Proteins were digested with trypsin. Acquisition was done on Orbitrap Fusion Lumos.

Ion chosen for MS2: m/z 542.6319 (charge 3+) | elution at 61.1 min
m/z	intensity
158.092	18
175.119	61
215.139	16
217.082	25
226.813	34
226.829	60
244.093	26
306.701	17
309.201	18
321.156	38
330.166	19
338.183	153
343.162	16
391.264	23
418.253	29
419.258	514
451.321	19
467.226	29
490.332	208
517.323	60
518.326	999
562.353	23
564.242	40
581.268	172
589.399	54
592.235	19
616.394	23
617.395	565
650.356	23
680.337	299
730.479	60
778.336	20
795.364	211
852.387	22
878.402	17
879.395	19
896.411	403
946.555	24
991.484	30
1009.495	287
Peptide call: [TMTpro]-NVVITDVNEYR (near certain, 99%)
Modifications: a TMTpro tag on the N-terminus
Matched intensity: 92%
Backbone bonds with an ion: 10 of 10
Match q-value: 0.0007
Precursor neutral mass: 1624.874 Da
Stretches of unproven order: none
Fragment matches: {"y1+": 175.119, "y2+": 338.183, "y3+": 467.226, "y4+": 581.268, "y5+": 680.337, "y6+": 795.364, "y7+": 896.411, "y8+": 1009.495, "b1+": 419.258, "b2+": 518.326, "b3+": 617.395, "b4+": 730.479, "b6+": 946.555, "y1-NH3+": 158.092, "y2-NH3+": 321.156, "y4-NH3+": 564.242, "y6-NH3+": 778.336, "y7-H2O+": 878.402, "y8-H2O+": 991.484, "a1+": 391.264, "a2+": 490.332, "a3+": 589.399, "int IT": 215.139, "int TD": 217.082, "int NE": 244.093, "int ITD": 330.166, "int VNE": 343.162}